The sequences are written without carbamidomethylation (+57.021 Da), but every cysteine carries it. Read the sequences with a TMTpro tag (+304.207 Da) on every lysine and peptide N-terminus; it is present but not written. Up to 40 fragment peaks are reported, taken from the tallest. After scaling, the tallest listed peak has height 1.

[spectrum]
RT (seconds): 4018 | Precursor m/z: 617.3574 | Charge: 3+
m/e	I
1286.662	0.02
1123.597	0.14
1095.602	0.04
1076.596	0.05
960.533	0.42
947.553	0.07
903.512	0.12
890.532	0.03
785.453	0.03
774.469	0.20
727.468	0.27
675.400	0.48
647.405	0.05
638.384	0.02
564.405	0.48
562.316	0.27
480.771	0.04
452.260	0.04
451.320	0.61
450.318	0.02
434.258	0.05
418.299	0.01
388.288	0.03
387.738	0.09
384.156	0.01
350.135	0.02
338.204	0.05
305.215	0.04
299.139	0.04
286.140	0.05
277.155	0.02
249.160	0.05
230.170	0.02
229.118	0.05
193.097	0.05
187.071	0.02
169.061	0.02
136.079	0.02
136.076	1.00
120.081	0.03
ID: EQIVEGYYLK, probability 0.99
Modified residues: only the fixed ones; Elemental formula: C74[13C]14H138N14[15N]4O24; Monoisotopic mass: 1849.0482 Da; Precursor error: +1.1 ppm; Matched intensity: 90%; Protein's organism: Mus musculus; Order taken from the database: none
Peaks accounted for: immonium Y 136.08 | internal EG-H2O 169.06 | internal EG 187.07 | internal VE 229.12 | internal YL-CO 249.16 | internal YL 277.16 | internal VEG 286.14 | cleaved tag 305.22 | internal EGY 350.14 | internal GYY 384.16 | b1 434.26 | y1 451.32 | b2 562.32 | y2 564.41 | a3 647.41 | b3 675.40 | y3 727.47 | b4 774.47 | y4 890.53 | b5 903.51 | y5 947.55 | b6 960.53 | y6 1076.60 | a7 1095.60 | b7 1123.60 | b8 1286.66

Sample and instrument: Biological source: Mus musculus. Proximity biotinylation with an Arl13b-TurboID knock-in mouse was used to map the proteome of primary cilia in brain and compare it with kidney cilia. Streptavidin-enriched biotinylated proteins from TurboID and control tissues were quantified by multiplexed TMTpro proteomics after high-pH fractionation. Experimental condition: extract: streptavidin-enriched biotinylated proteins; fraction: fraction 5. The peptides result from digestion with trypsin. The data were collected using HCD fragmentation.